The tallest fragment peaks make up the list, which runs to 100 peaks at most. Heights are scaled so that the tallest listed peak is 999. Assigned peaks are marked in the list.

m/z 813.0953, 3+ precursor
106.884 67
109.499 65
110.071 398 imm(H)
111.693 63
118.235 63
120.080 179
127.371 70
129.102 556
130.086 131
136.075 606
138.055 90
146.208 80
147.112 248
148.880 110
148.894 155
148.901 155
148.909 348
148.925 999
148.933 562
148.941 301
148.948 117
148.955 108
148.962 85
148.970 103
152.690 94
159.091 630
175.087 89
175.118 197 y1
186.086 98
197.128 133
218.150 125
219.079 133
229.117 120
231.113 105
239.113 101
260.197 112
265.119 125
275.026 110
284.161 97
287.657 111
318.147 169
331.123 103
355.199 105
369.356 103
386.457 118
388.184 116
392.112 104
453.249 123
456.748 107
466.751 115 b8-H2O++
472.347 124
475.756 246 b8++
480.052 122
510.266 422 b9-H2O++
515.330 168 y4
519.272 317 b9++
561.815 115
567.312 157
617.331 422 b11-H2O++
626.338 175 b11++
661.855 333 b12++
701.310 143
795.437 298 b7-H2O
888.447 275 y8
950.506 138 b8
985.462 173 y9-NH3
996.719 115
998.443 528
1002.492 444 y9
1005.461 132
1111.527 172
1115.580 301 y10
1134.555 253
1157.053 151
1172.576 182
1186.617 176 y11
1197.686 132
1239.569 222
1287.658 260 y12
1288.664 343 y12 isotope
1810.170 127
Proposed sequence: IRVDEVTHSITALNSNGDVQIR
Match confidence: strong
Competing matches: none in contention
Modifications: none | Calculated mass: 2436.2721 Da | Mass error: -3.3 ppm | Cleavages seen: 9 of 21 | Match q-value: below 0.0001 | Observed mass: 2436.264 Da

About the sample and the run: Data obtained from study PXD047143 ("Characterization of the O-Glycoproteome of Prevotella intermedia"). Taxon: Prevotella intermedia ATCC 25611 = DSM 20706. Sample conditions: strain: ATCC 25611. The peptides come from proteins digested with trypsin. Instrument = Orbitrap Fusion Lumos.